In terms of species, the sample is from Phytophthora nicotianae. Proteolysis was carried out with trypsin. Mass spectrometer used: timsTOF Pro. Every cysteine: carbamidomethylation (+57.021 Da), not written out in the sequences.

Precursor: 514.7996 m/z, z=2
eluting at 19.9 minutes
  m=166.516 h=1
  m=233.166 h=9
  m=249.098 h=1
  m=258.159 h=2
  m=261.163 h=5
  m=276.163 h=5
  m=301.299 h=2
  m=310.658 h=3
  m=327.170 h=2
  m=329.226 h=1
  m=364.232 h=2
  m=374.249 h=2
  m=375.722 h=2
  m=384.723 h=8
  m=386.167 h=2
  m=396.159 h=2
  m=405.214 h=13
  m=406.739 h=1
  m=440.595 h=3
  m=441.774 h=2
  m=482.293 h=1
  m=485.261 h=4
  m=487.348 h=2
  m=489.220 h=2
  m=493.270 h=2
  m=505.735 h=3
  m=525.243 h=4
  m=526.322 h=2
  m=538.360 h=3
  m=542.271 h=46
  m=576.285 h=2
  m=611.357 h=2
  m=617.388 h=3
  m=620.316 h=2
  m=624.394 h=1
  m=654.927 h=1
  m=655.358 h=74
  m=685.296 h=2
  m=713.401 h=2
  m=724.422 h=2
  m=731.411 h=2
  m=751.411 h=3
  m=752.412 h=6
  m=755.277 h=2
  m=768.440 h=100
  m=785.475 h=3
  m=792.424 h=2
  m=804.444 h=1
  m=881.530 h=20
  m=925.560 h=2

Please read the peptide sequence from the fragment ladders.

Precursor m/z 514.7996 at 2+ works out to 1027.585 Da neutral mass.

Reading the y ions from the C-terminus, with water plus a proton (19.018) as the start:
y2 276.163: +257.145 = perhaps E + K, or R + T (order unknown)
y3 405.214: +129.051 = E
y4 542.271: +137.057 = H
y5 655.358: +113.087 = L/I
y6 768.440: +113.082 = L/I
y7 881.530: +113.090 = L/I
Last y -> MH+ (whole peptide): 147.06 = F

Stepping through the b ions from the N-terminus, beginning from a proton (1.007):
b2 261.163: +260.156 = perhaps F + L/I (order unknown)
b3 374.249: +113.086 = L/I
b5 624.394: +250.145 = perhaps H + L/I (order unknown)
What is left from the last b ion to MH+ less water: 386.19 = a gap that this step does not resolve

Sequence with mass gaps: FLLLHE[257.145]. L = Leu or Ile.

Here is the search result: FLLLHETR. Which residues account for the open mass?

257.145 = TR (calculated 257.149)
Peptide mass: 1027.581 Da (calculated).

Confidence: very strong
Fragment ions:
a2	233.166
y2-18	258.159
b2	261.163
y2	276.163
b3	374.249
y6-18(2+)	375.722
y6(2+)	384.723
y3	405.214
y4-17	525.243
y4	542.271
b5	624.394
y5	655.358
y6-17	751.411
y6	768.440
y7	881.530